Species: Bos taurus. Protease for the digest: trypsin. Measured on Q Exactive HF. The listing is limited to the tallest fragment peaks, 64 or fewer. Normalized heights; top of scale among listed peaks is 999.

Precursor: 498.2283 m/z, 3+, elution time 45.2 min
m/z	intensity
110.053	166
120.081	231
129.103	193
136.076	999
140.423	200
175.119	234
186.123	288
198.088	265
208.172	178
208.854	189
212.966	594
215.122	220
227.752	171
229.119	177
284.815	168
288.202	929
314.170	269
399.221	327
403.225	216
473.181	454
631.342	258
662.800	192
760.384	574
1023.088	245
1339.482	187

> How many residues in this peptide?
12 residues in total.

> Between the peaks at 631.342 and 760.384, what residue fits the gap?
Between the peaks lies a gap of 129.042, matching glutamate (E), for which the residue mass is 129.043.

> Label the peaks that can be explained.
175.119: y1 +R, 288.202: y2 +L, 403.225: y3 +D, 631.342: y5 +EV, 760.384: y6 +E, 473.181: b4, 198.088: b2-64, 229.119: int. EV, 136.076: Imm-Y

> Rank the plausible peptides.
M[+15.9949]NPNPYEEVDLR
ID confidence: 99%

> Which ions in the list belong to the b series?
b4.

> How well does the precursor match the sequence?
Error in ppm: -2.2 (calculated m/z 498.2294).